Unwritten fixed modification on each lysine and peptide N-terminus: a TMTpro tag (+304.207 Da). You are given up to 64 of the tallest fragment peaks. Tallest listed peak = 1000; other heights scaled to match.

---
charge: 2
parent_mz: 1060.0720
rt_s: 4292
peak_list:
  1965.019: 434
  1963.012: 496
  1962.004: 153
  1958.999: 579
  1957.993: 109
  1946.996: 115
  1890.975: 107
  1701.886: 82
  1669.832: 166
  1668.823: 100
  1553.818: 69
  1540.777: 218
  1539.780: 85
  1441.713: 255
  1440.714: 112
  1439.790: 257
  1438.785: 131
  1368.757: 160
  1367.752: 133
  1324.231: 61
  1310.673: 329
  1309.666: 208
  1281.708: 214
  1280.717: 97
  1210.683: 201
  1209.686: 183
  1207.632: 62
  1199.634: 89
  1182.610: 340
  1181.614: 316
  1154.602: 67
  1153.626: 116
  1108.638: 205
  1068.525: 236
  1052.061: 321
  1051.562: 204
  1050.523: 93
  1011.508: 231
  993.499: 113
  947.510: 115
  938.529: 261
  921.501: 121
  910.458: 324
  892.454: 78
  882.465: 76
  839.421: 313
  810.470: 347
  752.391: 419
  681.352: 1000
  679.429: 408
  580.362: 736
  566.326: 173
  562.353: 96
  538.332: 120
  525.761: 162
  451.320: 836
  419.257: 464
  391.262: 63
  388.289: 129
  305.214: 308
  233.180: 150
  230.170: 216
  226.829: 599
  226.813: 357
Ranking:
* NFDASATGLQMVEK, almost certain
Formula: C80[13C]14H153N19[15N]4O29S | Monoisotopic mass: 2118.1276 Da | Matched intensity: 66% | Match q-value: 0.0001 | Neutral mass: 2118.129 Da | Residues whose order the peaks leave open: none
Explained peaks:
451.320 y1
580.362 y2
679.429 y3
810.470 y4
938.529 y5
1108.638 y7
1209.686 y8
1280.717 y9
1367.752 y10
1438.785 y11
1553.818 y12
419.257 b1
566.326 b2
681.352 b3
752.391 b4
839.421 b5
910.458 b6
1011.508 b7
1068.525 b8
1181.614 b9
1309.666 b10
1440.714 b11
1539.780 b12
1668.823 b13
562.353 y2-H2O
921.501 y5-NH3
892.454 b6-H2O
993.499 b7-H2O
1050.523 b8-H2O
391.262 a1
538.332 a2
882.465 a6
1051.562 p-NH3++
305.214 whole tag
1052.061 p-NH3++ isotope
1182.610 b9 isotope
1210.683 y8 isotope
1310.673 b10 isotope
1368.757 y10 isotope
1669.832 b13 isotope

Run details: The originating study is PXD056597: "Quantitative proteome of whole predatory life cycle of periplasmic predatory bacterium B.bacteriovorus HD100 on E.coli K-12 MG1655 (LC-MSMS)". Organism of origin: Bdellovibrio bacteriovorus HD100. Experimental condition: strain: HD100 and K-12 MG1655; material: cell pellet; genotype: wild type; medium: Ca/HEPES buffer. The protein sample was treated with trypsin for digestion. Instrument of acquisition: Orbitrap Fusion Lumos.